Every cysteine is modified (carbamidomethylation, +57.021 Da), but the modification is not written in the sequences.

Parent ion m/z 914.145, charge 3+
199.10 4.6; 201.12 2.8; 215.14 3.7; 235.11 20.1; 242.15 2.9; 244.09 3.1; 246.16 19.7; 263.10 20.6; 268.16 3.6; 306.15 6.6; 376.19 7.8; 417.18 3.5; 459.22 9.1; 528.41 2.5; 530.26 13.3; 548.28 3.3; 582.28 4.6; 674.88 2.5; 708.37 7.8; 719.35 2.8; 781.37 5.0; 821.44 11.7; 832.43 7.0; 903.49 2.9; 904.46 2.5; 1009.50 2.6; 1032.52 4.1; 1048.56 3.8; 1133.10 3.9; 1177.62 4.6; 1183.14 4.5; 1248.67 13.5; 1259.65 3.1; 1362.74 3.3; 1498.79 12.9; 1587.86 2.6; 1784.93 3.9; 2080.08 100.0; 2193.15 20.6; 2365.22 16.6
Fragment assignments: 246.16 (y2), 708.37 (y6), 821.44 (y7), 1048.56 (y9), 1177.62 (y10), 1248.67 (y11), 1498.79 (y13), 2080.08 (y19), 2193.15 (y20), 2365.22 (y22), 1183.14 (y22 2+), 263.10 (b2), 376.19 (b3), 548.28 (b5), 459.22 (b4-H2O), 530.26 (b5-H2O), 235.11 (a2), 201.12 (internal LS), 215.14 (internal IT), 244.09 (internal EN), 582.28 (internal PAQGLD)
Peptide call: DFITALPAQGLDHIAENILSFLDAR
Chance of being right: 0.90
Formula: C124H194N32O38; Monoisotopic mass: 2739.4232 Da; Matched intensity: 81%; Backbone bonds with an ion: 11 of 24; Protein: F-box and WD repeat domain-containing 11-B (fbxw11b, A0A2R8RWN9); Protein positions: 110-134; Species: Danio rerio

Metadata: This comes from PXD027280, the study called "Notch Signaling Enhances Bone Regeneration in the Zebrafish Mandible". In terms of species, the sample is from Danio rerio. Homogenized mandible tissue protein (200 µg) digested by FASP with LysC and trypsin, C18 desalted; nanoUPLC 180 min reversed-phase gradient on Q Exactive HF, positive ESI, Top15 data-dependent HCD. The digestion used trypsin. Instrument used: Q Exactive HF. Charge deconvolution was applied to those fragments whose charge was readable.